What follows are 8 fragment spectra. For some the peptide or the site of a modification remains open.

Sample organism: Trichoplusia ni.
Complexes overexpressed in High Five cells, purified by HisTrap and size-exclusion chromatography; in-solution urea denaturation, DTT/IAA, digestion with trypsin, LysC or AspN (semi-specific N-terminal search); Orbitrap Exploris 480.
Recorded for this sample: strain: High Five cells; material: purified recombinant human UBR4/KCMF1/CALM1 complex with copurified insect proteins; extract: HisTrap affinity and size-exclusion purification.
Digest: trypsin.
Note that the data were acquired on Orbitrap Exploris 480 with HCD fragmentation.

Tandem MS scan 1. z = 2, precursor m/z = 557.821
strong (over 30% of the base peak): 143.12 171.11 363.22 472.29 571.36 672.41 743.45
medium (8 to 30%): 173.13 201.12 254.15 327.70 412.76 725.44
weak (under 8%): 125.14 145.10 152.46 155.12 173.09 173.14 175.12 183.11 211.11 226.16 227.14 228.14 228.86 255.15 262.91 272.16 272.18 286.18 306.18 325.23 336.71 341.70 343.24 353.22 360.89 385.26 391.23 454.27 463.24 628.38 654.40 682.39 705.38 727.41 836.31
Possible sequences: none found

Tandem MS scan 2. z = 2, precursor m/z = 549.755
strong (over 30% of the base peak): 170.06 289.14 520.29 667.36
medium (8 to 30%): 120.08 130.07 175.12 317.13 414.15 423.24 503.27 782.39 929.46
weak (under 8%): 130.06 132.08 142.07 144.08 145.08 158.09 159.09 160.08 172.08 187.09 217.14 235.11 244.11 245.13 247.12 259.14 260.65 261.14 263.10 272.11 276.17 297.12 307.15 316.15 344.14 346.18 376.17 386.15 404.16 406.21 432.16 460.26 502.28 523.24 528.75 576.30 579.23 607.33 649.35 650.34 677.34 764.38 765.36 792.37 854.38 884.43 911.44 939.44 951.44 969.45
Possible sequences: unknown

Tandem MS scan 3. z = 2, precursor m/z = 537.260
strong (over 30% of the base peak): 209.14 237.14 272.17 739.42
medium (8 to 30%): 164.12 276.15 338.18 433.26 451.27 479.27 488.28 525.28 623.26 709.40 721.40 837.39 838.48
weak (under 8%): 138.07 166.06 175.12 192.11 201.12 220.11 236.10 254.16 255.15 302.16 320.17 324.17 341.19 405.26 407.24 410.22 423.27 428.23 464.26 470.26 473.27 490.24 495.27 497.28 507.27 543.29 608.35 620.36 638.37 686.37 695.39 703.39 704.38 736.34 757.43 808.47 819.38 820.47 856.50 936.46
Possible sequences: no peptide assigned

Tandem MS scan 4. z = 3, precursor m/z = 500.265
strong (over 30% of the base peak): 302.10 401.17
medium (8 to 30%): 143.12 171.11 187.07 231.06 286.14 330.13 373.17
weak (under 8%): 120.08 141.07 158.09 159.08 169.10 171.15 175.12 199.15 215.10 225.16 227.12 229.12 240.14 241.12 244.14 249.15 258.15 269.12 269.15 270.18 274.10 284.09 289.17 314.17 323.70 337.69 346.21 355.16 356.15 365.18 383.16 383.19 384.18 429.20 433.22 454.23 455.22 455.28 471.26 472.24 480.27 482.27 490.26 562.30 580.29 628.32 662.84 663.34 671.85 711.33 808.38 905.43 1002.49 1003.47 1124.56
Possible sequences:
1. SRPRPPPMFGSNR | 0.90
PTMs: none
Molecular formula: C64H103N23O17S
Matched intensity: 14%
Source protein: mitogen-activated protein kinase kinase (LOC113494585, A0A7E5VKE0)
Location: 45-57
Identified fragments:
120.08: imm F
158.09: y1-NH3
175.12: y1
227.12: b2-NH3
244.14: b2
249.15: b4(2+)
289.17: y2
337.69: b6-NH3(2+)
346.21: b6(2+)
433.22: y4
471.26: y12(3+)
480.27: b4-NH3
562.30: b10(2+)
580.29: y5
628.32: y11(2+)
662.84: b12(2+)
711.33: y6
808.38: y7
905.43: y8
1002.49: y9

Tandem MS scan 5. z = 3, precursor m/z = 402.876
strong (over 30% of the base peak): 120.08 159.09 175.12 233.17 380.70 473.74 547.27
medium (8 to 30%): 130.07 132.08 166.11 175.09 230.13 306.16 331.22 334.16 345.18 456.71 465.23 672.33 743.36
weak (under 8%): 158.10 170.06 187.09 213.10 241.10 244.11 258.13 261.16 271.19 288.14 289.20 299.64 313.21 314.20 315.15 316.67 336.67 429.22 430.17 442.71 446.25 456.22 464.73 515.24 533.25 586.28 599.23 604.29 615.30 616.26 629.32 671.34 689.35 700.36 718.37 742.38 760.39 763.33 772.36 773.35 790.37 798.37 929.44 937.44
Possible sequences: unidentified

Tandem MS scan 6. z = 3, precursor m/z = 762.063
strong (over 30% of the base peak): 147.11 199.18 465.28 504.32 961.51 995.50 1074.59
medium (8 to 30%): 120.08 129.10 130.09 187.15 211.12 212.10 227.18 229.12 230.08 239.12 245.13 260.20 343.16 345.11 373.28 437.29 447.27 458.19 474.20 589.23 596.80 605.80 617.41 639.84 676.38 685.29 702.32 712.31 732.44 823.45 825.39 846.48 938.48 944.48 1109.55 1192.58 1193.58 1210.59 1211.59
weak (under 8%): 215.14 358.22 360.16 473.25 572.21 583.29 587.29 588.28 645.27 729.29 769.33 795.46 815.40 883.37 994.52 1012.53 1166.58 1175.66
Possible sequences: unidentified

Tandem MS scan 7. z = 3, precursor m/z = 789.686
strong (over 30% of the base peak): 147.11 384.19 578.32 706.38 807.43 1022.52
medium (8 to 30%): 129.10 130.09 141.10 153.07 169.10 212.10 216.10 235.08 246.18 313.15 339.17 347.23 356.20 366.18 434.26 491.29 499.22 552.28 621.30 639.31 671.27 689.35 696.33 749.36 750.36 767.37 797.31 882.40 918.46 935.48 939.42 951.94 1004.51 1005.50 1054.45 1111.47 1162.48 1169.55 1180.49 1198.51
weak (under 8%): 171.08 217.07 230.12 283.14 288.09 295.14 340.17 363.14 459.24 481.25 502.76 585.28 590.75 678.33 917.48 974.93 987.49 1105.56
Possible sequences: unidentified

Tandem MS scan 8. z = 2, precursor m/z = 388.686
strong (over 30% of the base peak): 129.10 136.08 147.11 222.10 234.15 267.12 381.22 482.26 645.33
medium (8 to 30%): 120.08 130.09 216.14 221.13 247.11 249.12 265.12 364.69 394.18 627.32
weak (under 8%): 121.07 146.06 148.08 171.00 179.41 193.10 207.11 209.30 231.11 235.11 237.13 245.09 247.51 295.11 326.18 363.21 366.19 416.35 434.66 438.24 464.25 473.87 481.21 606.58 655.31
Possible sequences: unknown